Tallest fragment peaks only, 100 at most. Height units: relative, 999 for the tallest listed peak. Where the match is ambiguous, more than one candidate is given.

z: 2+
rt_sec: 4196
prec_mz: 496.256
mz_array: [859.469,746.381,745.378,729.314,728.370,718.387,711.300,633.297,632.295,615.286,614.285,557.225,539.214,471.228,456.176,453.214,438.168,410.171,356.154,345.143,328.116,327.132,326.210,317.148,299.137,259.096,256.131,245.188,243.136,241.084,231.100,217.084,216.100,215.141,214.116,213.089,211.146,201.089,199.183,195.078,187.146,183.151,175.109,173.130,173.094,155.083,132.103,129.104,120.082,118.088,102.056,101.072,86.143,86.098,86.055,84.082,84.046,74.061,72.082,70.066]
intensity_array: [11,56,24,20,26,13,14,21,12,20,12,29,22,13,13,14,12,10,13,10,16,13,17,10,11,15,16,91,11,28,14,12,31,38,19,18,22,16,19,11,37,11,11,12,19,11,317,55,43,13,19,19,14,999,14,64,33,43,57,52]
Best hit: EESQTATLL
Match probability: 0.90
Alternative assignments: -
Modified residues: none
Explained intensity: 70%
Bond coverage: 3 of 8
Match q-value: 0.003
Protein: Rab9 effector protein with kelch motifs (RABEPK, Q7Z6M1)
Position in protein: 341-349
Species: Homo sapiens
Observed mass: 990.497 Da
Residues whose order the peaks leave open: S3-T7
Fragment assignments:
* 74.061 = immonium T
* 84.046 = immonium E-H2O
* 86.098 = immonium L/I
* 101.072 = immonium Q
* 102.056 = a1
* 132.103 = y1
* 155.083 = TA-H2O internal
* 173.094 = TA internal
* 187.146 = TL-CO internal
* 215.141 = TL internal
* 216.100 = SQ internal
* 217.084 = ES internal
* 231.100 = a2
* 241.084 = b2-H2O
* 245.188 = y2
* 259.096 = b2
* 299.137 = SQT-H2O internal
* 317.148 = SQT internal
* 327.132 = ESQ-H2O internal
* 328.116 = b3-H2O
* 345.143 = ESQ internal
* 456.176 = b4-H2O
* 557.225 = b5-H2O
* 729.314 = b7-H2O

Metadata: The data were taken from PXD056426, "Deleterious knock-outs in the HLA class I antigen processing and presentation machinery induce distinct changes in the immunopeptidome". The specimen is from Homo sapiens. Experimental condition: strain: HAP1; material: cultured cells; extract: HLA class I immunopeptides (W6/32 immunoprecipitation). The peptides went into the measurement without being digested by a protease. Instrument used: Q Exactive HF. Fragmentation used: HCD.